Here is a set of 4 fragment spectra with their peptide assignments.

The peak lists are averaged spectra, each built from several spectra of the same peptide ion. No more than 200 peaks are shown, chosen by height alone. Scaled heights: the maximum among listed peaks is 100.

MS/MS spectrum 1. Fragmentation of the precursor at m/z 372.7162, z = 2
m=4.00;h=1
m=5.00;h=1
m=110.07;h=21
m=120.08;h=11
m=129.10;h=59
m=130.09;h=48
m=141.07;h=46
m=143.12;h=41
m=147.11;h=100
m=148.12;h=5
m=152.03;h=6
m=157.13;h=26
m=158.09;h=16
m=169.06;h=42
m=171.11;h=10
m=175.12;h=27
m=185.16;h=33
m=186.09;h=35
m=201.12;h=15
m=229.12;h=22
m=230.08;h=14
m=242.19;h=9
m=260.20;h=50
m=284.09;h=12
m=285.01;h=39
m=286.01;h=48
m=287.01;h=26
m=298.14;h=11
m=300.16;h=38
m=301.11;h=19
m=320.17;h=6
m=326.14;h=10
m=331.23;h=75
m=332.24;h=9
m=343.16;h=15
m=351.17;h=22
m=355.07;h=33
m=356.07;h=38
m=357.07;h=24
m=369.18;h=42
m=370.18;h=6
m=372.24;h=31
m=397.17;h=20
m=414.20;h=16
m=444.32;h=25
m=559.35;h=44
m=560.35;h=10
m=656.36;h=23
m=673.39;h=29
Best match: ANDIALK
Probability: 0.99
Molecular formula: C32H57N9O11 | Share of listed intensity explained: 57% | Bonds covered: 6 of 6 | Protein's organism: Escherichia coli
Fragment annotation:
y1-H2O: 129.10
y1-NH3: 130.09
y1: 147.11
y1 iso1: 148.12
a2: 158.09
b2-NH3: 169.06
b2: 186.09
internal DI-CO: 201.12
internal DI: 229.12
internal ND: 230.08
y2-H2O: 242.19
y2: 260.20
b3-NH3: 284.09
internal DIA: 300.16
b3: 301.11
y3: 331.23
y3 iso1: 332.24
internal NDI: 343.16
b4-NH3: 397.17
b4: 414.20
y4: 444.32
y5: 559.35
y5 iso1: 560.35
y6-NH3: 656.36
y6: 673.39

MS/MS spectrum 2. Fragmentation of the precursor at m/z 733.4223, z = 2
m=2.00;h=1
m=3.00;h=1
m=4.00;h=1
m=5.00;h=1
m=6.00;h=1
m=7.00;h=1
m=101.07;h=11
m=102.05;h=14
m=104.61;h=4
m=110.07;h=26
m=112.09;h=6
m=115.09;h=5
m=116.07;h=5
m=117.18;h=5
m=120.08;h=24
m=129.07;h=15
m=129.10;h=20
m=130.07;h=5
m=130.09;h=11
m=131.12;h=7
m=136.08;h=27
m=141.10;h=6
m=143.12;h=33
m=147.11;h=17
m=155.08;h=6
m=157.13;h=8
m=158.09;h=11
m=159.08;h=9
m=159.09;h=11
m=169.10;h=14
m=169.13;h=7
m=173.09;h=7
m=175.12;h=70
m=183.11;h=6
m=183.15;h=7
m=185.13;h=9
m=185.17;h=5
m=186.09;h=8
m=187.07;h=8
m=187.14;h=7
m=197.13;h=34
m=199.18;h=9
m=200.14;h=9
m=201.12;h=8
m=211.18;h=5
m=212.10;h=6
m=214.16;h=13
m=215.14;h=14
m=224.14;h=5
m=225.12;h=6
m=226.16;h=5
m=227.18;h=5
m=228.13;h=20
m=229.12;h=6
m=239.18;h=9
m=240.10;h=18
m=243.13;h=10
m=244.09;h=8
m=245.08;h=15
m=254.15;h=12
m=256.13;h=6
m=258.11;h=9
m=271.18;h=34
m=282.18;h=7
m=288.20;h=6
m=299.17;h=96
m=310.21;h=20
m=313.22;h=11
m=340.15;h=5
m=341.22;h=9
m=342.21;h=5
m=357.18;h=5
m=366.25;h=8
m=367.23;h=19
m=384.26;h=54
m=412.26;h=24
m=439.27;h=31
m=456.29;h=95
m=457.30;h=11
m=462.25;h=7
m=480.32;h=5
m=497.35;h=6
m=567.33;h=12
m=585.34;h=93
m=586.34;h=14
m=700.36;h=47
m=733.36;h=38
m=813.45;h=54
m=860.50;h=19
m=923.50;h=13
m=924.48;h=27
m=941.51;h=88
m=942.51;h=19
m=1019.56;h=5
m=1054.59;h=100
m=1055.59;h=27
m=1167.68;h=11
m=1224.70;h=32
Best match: AGIGIIQIDEPALR
Probability: 0.99
Molecular formula: C65H112N18O20 | Share of listed intensity explained: 68% | Bonds covered: 11 of 13 | Protein's organism: Escherichia coli
Fragment annotation:
a2: 101.07
imm E: 102.05
imm R-NH3: 112.09
b2: 129.07
internal PA-CO: 141.10
internal AL-CO: 157.13
y1-NH3: 158.09
internal PA: 169.10
y1: 175.12
internal AL: 185.13
internal II-CO: 199.18
internal ID-CO: 201.12
a3: 214.16
b3-H2O: 224.14
internal II: 227.18
internal GIG: 228.13
internal ID: 229.12
internal DE: 245.08
y2-NH3: 271.18
internal PAL: 282.18
y2: 288.20
b4: 299.17
internal GIGI: 341.22
y3-NH3: 342.21
internal QID: 357.18
a5: 384.26
b5: 412.26
y4-NH3: 439.27
y4: 456.29
y4 iso1: 457.30
y8-H2O++: 462.25
y5-H2O: 567.33
y5: 585.34
y5 iso1: 586.34
y6: 700.36
y7: 813.45
y8-H2O: 923.50
y8-NH3: 924.48
y8: 941.51
y8 iso1: 942.51
y9: 1054.59
y9 iso1: 1055.59
y10: 1167.68
y11: 1224.70

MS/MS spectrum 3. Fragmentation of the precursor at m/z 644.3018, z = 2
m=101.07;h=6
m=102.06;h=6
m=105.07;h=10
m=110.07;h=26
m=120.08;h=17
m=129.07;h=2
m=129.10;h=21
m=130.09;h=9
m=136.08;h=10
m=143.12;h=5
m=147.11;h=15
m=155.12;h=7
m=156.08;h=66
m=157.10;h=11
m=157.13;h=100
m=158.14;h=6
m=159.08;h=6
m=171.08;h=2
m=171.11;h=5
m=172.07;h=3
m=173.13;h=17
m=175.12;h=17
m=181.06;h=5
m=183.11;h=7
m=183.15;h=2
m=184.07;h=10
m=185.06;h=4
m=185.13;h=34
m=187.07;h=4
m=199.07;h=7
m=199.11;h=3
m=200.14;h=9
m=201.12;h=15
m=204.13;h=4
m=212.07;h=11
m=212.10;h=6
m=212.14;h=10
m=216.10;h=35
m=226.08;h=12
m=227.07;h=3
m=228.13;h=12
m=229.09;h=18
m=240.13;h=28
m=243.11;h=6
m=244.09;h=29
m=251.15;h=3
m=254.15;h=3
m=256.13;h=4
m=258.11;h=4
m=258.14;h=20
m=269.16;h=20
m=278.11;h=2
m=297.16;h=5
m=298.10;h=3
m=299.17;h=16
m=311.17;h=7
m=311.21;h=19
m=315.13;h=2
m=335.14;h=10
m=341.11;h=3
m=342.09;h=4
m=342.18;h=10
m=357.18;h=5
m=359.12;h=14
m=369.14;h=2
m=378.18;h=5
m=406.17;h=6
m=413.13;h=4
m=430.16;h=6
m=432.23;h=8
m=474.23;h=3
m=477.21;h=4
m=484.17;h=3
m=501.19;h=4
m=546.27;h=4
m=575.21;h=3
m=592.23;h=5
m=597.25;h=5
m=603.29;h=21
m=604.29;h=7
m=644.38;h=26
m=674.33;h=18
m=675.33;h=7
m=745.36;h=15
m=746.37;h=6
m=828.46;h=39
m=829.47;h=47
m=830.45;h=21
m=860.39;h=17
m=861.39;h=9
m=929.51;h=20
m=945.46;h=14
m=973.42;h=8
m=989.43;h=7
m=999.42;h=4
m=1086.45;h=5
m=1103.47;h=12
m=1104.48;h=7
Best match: AINEDAAGNYIH
Probability: 0.99
Molecular formula: C55H82N16O20 | Share of listed intensity explained: 42% | Bonds covered: 10 of 11 | Protein's organism: Escherichia coli
Fragment annotation:
imm E: 102.06
imm H: 110.07
imm Y: 136.08
y1: 156.08
a2: 157.13
a2 iso1: 158.14
b2: 185.13
internal AGN: 243.11
y2-H2O: 251.15
internal DAA: 258.11
y2: 269.16
b3: 299.17
internal DAAG: 315.13
internal GNY: 335.14
internal NED-H2O: 341.11
internal INE: 357.18
internal NED: 359.12
internal AGNY: 406.17
internal NEDA: 430.16
y3: 432.23
y4: 546.27
b6-NH3: 597.25
y5: 603.29
y5 iso1: 604.29
y6: 674.33
y6 iso1: 675.33
y7: 745.36
y7 iso1: 746.37
y8: 860.39
y8 iso1: 861.39
y9: 989.43
y10-NH3: 1086.45
y10: 1103.47
y10 iso1: 1104.48

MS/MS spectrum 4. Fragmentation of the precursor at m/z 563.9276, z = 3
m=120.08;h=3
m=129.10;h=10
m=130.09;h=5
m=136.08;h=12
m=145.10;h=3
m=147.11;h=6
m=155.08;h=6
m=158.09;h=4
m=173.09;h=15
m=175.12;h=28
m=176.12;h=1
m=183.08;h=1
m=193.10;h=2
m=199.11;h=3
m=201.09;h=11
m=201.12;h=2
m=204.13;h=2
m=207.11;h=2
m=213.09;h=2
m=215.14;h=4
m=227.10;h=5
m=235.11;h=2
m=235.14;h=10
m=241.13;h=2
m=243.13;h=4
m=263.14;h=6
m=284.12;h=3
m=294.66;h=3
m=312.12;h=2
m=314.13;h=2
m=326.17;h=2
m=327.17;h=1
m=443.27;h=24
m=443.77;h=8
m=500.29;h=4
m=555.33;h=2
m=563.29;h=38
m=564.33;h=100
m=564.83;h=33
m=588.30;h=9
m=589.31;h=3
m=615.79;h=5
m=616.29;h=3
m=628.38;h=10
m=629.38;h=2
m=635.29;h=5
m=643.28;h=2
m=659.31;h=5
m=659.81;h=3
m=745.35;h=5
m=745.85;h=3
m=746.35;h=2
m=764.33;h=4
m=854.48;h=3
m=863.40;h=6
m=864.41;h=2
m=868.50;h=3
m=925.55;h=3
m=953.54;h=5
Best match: AETASPEVMADC[Carbamidomethyl]PRR
Probability: 0.90
Molecular formula: C67H112N22O25S2 | Share of listed intensity explained: 24% | Bonds covered: 5 of 14 | Protein's organism: Escherichia coli
Fragment annotation:
y1-NH3: 158.09
a2: 173.09
y1: 175.12
y1 iso1: 176.12
b2-H2O: 183.08
b2: 201.09
b3-H2O: 284.12
y4++: 294.66
internal SPE: 314.13
internal PEV: 326.17
y4: 588.30
y4 iso1: 589.31
y10++: 615.79
y10++ iso1: 616.29
internal PEVMAD: 643.28
y11++: 659.31
y11++ iso1: 659.81
y13++: 745.35
y13++ iso1: 745.85
y13++ iso2: 746.35

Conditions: Sampled organism(s): Escherichia coli. Fragmented using HCD.